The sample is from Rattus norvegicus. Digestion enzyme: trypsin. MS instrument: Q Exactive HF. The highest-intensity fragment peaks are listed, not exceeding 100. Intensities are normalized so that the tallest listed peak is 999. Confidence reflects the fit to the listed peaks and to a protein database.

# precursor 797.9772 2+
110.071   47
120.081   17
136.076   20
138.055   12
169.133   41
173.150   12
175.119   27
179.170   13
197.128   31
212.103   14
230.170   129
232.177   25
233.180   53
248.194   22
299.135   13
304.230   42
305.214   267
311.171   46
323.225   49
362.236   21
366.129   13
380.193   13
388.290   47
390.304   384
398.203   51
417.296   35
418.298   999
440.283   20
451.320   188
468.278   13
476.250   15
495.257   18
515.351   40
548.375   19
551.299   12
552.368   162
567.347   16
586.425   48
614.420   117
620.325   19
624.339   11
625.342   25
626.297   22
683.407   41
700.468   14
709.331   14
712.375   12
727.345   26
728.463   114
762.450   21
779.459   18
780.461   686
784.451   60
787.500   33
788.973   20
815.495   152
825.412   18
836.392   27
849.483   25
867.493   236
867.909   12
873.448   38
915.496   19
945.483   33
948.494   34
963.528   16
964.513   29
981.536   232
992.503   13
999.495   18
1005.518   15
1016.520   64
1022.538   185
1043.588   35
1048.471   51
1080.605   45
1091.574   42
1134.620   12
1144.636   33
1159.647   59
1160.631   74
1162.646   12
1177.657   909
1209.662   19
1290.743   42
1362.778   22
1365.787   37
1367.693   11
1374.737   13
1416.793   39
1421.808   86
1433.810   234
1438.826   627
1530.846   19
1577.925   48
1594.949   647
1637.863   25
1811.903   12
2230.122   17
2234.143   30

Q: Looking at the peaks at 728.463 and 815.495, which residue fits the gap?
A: Here the gap is 87.032, a match for serine (S) with its residue mass of 87.032.

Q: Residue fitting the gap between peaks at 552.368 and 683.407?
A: Difference 131.039, in line with methionine (M) (residue mass 131.040).

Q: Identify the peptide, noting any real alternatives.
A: (+304.21)-LPVNSPMTK(+304.21) - 99%

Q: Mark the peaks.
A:
internal-PV-CO: 169.133
internal-PV: 197.128
internal-NSP: 299.135
tag ion: 305.214
internal-PVN: 311.171
a(1): 390.304
internal-PVNS: 398.203
b(1): 418.298
y(1): 451.320
internal-PVNSP: 495.257
b(2): 515.351
y(2): 552.368
a(3): 586.425
b(3): 614.420
internal-PVNSPM: 626.297
y(3): 683.407
a(4): 700.468
b(4): 728.463
y(4)-H2O: 762.450
y(4): 780.461
a(5): 787.500
p-H2O++: 788.973
b(5): 815.495
y(5)-H2O: 849.483
y(5): 867.493
y(6)-H2O: 963.528
y(6)-NH3: 964.513
y(6): 981.536
b(7): 1043.588
y(7): 1080.605
b(8): 1144.636
y(8)-H2O: 1159.647
y(8)-NH3: 1160.631
y(8): 1177.657
p: 1594.949